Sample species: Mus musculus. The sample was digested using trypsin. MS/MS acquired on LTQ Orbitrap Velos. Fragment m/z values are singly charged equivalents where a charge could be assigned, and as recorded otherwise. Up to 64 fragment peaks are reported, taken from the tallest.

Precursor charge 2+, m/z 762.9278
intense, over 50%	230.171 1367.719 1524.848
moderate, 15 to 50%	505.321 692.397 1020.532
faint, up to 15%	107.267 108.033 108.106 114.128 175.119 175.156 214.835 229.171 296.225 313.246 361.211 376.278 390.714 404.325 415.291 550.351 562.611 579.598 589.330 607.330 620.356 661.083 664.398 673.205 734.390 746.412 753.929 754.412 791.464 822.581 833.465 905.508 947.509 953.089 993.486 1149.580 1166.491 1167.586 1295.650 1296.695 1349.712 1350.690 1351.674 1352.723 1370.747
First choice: K(tmt)GYNVNDEK(tmt) (prob. 85%) / (tmt)-KGYNVNDEK(tmt) (prob. 10%)
Chemical formula: C61[13C]8H111N15[15N]2O21
Monoisotopic mass: 1523.8350 Da
Precursor mass error: +4.0 ppm
Bond coverage: 8 of 8
Protein match: Brain acid soluble protein 1 (Basp1, Q91XV3)
Protein positions: 10-18
Organism: Mus musculus
Measured neutral mass: 1523.841 Da
Residues the ladder does not order: none
Ion assignments for the leading candidate: 376.28 y1, 505.32 y2, 620.36 y3, 734.39 y4, 833.47 y5, 947.51 y6, 1167.59 y8, 415.29 b2, 692.40 b4, 791.46 b5, 905.51 b6, 1020.53 b7, 1149.58 b8, 550.35 a3, 664.40 a4, 753.93 precursor-H2O++, 754.41 precursor-NH3++, 1524.85 precursor, 230.17 tag ion